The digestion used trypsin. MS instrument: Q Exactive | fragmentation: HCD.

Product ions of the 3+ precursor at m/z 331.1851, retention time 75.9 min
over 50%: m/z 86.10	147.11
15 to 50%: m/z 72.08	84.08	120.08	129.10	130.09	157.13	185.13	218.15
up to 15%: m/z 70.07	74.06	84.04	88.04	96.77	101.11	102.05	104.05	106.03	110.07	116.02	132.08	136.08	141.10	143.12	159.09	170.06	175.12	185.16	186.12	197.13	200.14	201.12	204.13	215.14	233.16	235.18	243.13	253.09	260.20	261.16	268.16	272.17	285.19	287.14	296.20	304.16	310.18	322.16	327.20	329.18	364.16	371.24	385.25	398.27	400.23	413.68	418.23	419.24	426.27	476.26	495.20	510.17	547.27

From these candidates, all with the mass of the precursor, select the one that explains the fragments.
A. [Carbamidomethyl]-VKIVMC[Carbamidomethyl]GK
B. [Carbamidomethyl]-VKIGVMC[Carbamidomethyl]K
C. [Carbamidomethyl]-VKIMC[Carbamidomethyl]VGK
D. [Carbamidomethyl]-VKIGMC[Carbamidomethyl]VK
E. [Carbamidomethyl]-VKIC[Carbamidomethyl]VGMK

Option A, [Carbamidomethyl]-VKIVMC[Carbamidomethyl]GK. For the b and y ions, the match counts are 8 for A, 5 for B, 6 for C, 5 for D and 5 for E.

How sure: 0.85
Lower-ranked matches: VK[Carbamidomethyl]IVMC[Carbamidomethyl]GK (0.05)
Peaks accounted for under the best match:
ion	m/z
immonium V	72.08
y1++	74.06
immonium K-NH3	84.08
immonium L/I	86.10
immonium K	101.11
immonium M	104.05
a1+	129.10
y1-NH3+	130.09
y1+	147.11
y2-H2O+	186.12
y2+	204.13
b2-NH3+	268.16
b2+	285.19
y3+	364.16
b3+	398.27
y7++	418.23
y4+	495.20